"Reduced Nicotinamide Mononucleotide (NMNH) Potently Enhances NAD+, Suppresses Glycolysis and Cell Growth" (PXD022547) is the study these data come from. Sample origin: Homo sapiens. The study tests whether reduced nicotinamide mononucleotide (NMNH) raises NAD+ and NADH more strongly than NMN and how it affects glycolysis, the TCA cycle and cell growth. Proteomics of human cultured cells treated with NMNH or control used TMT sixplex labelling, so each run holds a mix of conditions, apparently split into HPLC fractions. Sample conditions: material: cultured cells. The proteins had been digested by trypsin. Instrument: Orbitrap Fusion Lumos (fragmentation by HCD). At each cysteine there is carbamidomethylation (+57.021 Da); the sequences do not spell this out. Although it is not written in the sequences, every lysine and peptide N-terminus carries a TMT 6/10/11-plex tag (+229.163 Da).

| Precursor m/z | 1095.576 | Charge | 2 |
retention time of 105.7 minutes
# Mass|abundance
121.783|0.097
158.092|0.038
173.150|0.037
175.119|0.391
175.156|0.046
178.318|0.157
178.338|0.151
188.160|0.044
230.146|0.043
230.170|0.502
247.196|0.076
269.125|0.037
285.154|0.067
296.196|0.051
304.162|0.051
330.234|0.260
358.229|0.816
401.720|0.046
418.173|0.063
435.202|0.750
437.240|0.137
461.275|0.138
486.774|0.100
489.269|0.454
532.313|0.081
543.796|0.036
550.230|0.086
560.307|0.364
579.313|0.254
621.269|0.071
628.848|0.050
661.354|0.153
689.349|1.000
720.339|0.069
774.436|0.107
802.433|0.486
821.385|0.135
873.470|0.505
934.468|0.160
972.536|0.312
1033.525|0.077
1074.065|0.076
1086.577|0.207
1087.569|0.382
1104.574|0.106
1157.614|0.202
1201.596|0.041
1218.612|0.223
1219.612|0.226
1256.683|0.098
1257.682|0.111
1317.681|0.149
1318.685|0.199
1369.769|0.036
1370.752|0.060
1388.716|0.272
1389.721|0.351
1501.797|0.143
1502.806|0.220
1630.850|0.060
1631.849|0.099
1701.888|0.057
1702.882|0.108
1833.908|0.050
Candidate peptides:
* QMAEIAVNAVLTVADMER 99%
Molecular formula: C90[13C]4H161N24[15N]O30S2 | Share of listed intensity explained: 84% | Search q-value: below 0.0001 | Protein: T-complex protein 1 subunit epsilon (CCT5, P48643) | Residues: 184-201 | Measured neutral mass: 2189.137 Da | Residues whose order the peaks leave open: none
Ions assigned: [(158.09, "y1-NH3"), (175.12, "y1"), (230.17, "whole tag"), (285.15, "internal-AVN"), (304.16, "y2"), (330.23, "a1"), (358.23, "b1"), (418.17, "y3-NH3"), (435.20, "y3"), (461.28, "a2"), (489.27, "b2"), (532.31, "a3"), (550.23, "y4"), (560.31, "b3"), (621.27, "y5"), (661.35, "a4"), (689.35, "b4"), (720.34, "y6"), (774.44, "a5"), (802.43, "b5"), (821.39, "y7"), (873.47, "b6"), (934.47, "y8"), (972.54, "b7"), (1033.53, "y9"), (1086.58, "b8"), (1104.57, "y10"), (1157.61, "b9"), (1201.60, "y11-NH3"), (1218.61, "y11"), (1219.61, "y11+i"), (1256.68, "b10"), (1257.68, "b10+i"), (1317.68, "y12"), (1318.69, "y12+i"), (1369.77, "b11"), (1388.72, "y13"), (1389.72, "y13+i"), (1501.80, "y14"), (1502.81, "y14+i"), (1630.85, "y15"), (1631.85, "y15+i"), (1701.89, "y16"), (1702.88, "y16+i")]